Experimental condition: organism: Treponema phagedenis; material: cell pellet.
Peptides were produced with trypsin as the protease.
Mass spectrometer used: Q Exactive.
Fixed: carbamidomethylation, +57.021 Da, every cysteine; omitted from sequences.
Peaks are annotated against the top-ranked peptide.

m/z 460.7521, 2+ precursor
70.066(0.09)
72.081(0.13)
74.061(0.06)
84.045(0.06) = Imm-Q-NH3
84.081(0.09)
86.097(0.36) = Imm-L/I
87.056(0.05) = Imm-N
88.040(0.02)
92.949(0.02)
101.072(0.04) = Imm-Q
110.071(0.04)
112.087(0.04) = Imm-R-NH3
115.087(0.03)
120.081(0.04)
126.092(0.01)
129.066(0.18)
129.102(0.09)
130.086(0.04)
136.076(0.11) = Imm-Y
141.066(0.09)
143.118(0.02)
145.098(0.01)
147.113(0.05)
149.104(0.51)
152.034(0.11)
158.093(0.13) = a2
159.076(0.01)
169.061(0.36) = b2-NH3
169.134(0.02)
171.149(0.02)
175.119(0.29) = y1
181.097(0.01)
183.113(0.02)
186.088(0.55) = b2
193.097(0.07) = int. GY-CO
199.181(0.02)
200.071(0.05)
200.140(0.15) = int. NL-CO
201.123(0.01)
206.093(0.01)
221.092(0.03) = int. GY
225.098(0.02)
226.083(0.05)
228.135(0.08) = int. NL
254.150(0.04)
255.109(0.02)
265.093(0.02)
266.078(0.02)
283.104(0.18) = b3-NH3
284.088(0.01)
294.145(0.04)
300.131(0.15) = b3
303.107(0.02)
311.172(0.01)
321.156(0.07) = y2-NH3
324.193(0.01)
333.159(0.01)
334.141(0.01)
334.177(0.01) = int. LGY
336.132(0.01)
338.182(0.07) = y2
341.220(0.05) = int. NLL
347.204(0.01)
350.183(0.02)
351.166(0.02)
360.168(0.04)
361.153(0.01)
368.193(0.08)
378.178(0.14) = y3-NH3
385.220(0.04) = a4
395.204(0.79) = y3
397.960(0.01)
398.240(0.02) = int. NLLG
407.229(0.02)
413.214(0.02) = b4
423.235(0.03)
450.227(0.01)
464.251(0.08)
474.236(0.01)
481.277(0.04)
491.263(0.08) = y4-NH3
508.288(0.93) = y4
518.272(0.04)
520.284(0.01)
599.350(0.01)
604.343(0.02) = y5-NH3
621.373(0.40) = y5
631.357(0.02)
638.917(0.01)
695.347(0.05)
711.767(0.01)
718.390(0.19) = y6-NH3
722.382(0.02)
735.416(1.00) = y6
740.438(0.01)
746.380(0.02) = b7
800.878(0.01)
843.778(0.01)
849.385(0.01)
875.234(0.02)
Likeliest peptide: GQNLLGYR
Match probability: 99%
Chemical formula: C40H65N13O12; Calculated mass: 919.4876 Da; Precursor error: +2.3 ppm; Observed mass: 919.490 Da